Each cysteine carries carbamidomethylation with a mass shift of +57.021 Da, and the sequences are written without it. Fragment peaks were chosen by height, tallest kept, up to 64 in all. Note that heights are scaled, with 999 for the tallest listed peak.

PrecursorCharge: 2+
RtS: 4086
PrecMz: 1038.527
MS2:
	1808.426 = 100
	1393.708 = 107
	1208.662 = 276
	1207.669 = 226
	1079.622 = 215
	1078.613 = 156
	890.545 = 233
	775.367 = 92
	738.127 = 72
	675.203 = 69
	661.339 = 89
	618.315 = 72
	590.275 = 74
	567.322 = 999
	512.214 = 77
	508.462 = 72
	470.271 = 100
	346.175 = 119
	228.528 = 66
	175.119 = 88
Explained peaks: 175.119 [y(1)]; 346.175 [b(3)-H2O]; 470.271 [y(4)]; 567.322 [y(5)]; 890.545 [y(8)]; 1078.613 [y(10)]; 1207.669 [y(11)]; 1208.662 [y(11) M+1]
Rank 1: YSLFDGWESTPILPPPTR
ID confidence: high, 90%
Mods: none | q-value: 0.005 | Taxon: Craspedostauros australis | Observed mass: 2075.039 Da | Residues whose order the peaks leave open: Y1-W7, S9-T10, P11-L13, P15-T17

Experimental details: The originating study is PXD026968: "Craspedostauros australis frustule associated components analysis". The material is from Craspedostauros australis. Conditions of this sample: material: frustule (cell wall) extract. Proteins were digested with trypsin. Acquisition was done on Q Exactive HF.